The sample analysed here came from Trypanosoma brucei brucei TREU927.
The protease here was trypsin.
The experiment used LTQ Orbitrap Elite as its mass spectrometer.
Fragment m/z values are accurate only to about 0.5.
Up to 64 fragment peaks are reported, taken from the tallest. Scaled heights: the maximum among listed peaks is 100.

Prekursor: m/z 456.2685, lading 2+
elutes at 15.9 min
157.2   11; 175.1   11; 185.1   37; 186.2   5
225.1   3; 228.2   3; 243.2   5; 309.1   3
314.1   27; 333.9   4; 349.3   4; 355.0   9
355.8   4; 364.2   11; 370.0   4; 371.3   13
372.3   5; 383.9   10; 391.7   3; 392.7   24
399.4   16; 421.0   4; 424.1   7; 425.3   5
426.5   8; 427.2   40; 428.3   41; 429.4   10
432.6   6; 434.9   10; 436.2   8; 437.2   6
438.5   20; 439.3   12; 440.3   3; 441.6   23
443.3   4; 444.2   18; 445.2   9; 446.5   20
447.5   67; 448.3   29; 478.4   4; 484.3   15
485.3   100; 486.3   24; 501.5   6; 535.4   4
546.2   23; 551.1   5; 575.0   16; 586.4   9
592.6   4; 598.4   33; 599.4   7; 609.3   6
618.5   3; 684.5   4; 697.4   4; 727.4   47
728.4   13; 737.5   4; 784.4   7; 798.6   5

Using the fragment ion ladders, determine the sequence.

With m/z 456.2685 and charge 2+, the precursor has a neutral mass of 910.522 Da.

y series, read from the C-terminus, beginning at water plus a proton (19.018):
y1 175.1: +156.1 = R
y3 371.3: +196.2 = tentatively P + V, order unknown
y4 428.3: +57.0 = G
y5 485.3: +57.0 = G
y6 598.4: +113.1 = L/I
y7 727.4: +129.0 = E
y8 798.6: +71.2 = A
From the last y ion to the intact peptide (MH+): 112.9 = L/I

b ladder (N-terminus first), start = proton (1.007):
b2 185.1: +184.1 = tentatively A + L/I, or P + S, order unknown
b3 314.1: +129.0 = E
b4 427.2: +113.1 = L/I
b5 484.3: +57.1 = G
b? 737.5: +253.2 = tentatively P + R, order unknown
From the last b ion up to MH+ less water: 156.0 = R

Partial sequence: LAELGG[196.2 Da]R. Each L may be isoleucine.

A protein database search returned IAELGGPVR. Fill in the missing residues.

196.2 Da is PV, whose residues add up to 196.121.
Its calculated mass is 910.524 Da, and the precursor gives 910.522.

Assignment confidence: 0.99
Ion assignments:
y1 +R: 175.1
y3 +PV: 371.3
y4 +G: 428.3
y5 +G: 485.3
y5²⁺: 243.2
y6 +L: 598.4
y7 +E: 727.4
y7²⁺: 364.2
y8 +A: 798.6
b2 +IA: 185.1
b3 +E: 314.1
b4 +L: 427.2
b5 +G: 484.3
b8 +GPV: 737.5
a2 or y1-H2O: 157.2
precursor-H2O²⁺: 447.5
y4 M+1: 429.4
y5 M+1: 486.3
y6 M+1: 599.4
y7 M+1: 728.4